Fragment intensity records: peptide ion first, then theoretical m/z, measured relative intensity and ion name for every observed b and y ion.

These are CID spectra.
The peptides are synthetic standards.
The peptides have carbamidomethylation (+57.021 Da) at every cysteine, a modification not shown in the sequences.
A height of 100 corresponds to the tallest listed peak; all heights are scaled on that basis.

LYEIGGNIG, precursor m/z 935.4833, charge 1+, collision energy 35
[406.20, 6%] <b3>
[417.21, 3%] <y5>
[519.28, 7%] <b4>
[530.29, 21%] <y6>
[576.30, 7%] <b5>
[633.32, 9%] <b6>
[659.34, 9%] <y7>
[747.37, 27%] <b7>
[822.40, 23%] <y8>
[860.45, 100%] <b8>

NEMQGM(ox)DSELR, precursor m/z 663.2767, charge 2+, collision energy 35
[244.09, 21%] <b2>
[288.20, 15%] <y2>
[375.13, 28%] <b3>
[417.25, 8%] <y3>
[476.21, 8%] <y8++>
[503.19, 14%] <b4>
[504.28, 13%] <y4>
[541.73, 75%] <y9++>
[560.21, 3%] <b5>
[606.26, 9%] <y10++>
[619.30, 19%] <y5>
[707.25, 5%] <b6>
[766.34, 8%] <y6>
[822.28, 5%] <b7>
[823.36, 100%] <y7>
[909.31, 2%] <b8>
[951.42, 61%] <y8>
[1038.35, 9%] <b9>
[1082.46, 52%] <y9>
[1151.43, 6%] <b10>

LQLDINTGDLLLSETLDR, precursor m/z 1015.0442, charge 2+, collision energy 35
[290.15, 2%] <y2>
[355.23, 5%] <b3>
[403.23, 5%] <y3>
[470.26, 15%] <b4>
[504.28, 22%] <y4>
[530.31, 2%] <y9++>
[583.34, 16%] <b5>
[616.33, 2%] <y11++>
[633.32, 15%] <y5>
[697.39, 7%] <b6>
[720.35, 100%] <y6>
[723.88, 2%] <y13++>
[780.42, 10%] <y14++>
[798.44, 13%] <b7>
[833.44, 80%] <y7>
[855.46, 6%] <b8>
[894.47, 28%] <y16++>
[946.52, 43%] <y8>
[958.50, 8%] <y17++>
[970.48, 19%] <b9>
[1059.60, 30%] <y9>
[1083.57, 12%] <b10>
[1174.63, 11%] <y10>
[1196.65, 24%] <b11>
[1231.65, 55%] <y11>
[1309.74, 25%] <b12>
[1332.70, 36%] <y12>
[1396.77, 5%] <b13>
[1446.74, 67%] <y13>
[1525.81, 5%] <b14>
[1559.83, 18%] <y14>
[1626.86, 3%] <b15>
[1674.85, 17%] <y15>
[1739.94, 2%] <b16>
[1787.94, 10%] <y16>
[1854.97, 7%] <b17>

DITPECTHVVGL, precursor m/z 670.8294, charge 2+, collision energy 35
[229.12, 8%] <b2>
[288.19, 3%] <y3>
[330.17, 21%] <b3>
[387.26, 2%] <y4>
[427.22, 5%] <b4>
[477.70, 2%] <b8++>
[506.25, 89%] <y9++>
[524.32, 3%] <y5>
[527.24, 7%] <b9++>
[556.77, 100%] <y10++>
[576.77, 35%] <b10++>
[605.28, 31%] <b11++>
[613.32, 13%] <y11++>
[625.37, 5%] <y6>
[716.29, 2%] <b6>
[785.40, 6%] <y7>
[817.34, 2%] <b7>
[914.44, 2%] <y8>
[954.40, 2%] <b8>
[1011.49, 78%] <y9>
[1053.47, 9%] <b9>
[1112.54, 16%] <y10>
[1152.54, 22%] <b10>

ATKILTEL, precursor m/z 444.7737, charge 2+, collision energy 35
[132.10, 9%] <y1>
[173.09, 13%] <b2>
[261.14, 8%] <y2>
[301.19, 8%] <b3>
[362.19, 77%] <y3>
[379.23, 17%] <b7++>
[409.26, 25%] <y7++>
[414.27, 13%] <b4>
[475.28, 8%] <y4>
[527.36, 100%] <b5>
[588.36, 19%] <y5>
[628.40, 25%] <b6>
[716.46, 42%] <y6>
[757.45, 68%] <b7>
[817.50, 2%] <y7>

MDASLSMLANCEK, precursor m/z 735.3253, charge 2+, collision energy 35
[247.07, 7%] <b2>
[276.16, 11%] <y2>
[318.11, 9%] <b3>
[405.14, 9%] <b4>
[433.20, 7%] <y7++>
[436.19, 28%] <y3>
[476.71, 9%] <y8++>
[518.23, 21%] <b5>
[533.26, 14%] <y9++>
[550.23, 89%] <y4>
[605.26, 23%] <b6>
[612.29, 26%] <y11++>
[621.27, 100%] <y5>
[669.81, 18%] <y12++>
[849.38, 33%] <b8>
[865.39, 54%] <y7>
[920.42, 26%] <b9>
[952.42, 98%] <y8>
[1034.46, 16%] <b10>
[1065.51, 26%] <y9>
[1152.54, 12%] <y10>
[1194.50, 9%] <b11>
[1223.58, 14%] <y11>
[1323.54, 16%] <b12>

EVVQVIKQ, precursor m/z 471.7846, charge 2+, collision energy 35
[147.08, 32%] <y1>
[229.12, 12%] <b2>
[275.17, 100%] <y2>
[308.19, 6%] <y5++>
[328.19, 7%] <b3>
[357.73, 28%] <y6++>
[388.26, 43%] <y3>
[398.75, 59%] <b7++>
[407.26, 2%] <y7++>
[456.25, 6%] <b4>
[487.32, 34%] <y4>
[555.31, 17%] <b5>
[615.38, 27%] <y5>
[668.40, 50%] <b6>
[714.45, 22%] <y6>
[796.49, 77%] <b7>

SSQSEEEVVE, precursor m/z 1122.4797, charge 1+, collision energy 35
[475.24, 2%] <y4>
[519.20, 2%] <b5>
[648.25, 3%] <b6>
[777.29, 13%] <b7>
[820.36, 1%] <y7>
[876.36, 86%] <b8>
[948.42, 2%] <y8>
[975.43, 100%] <b9>

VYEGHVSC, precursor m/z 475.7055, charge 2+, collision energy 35
[179.05, 11%] <y1>
[263.14, 33%] <b2>
[266.08, 8%] <y2>
[343.17, 1%] <b6++>
[365.15, 4%] <y3>
[386.68, 1%] <b7++>
[392.18, 6%] <b3>
[426.17, 15%] <y7++>
[449.20, 1%] <b4>
[559.23, 20%] <y5>
[586.26, 4%] <b5>
[685.33, 10%] <b6>
[688.27, 100%] <y6>
[772.36, 19%] <b7>
[851.34, 13%] <y7>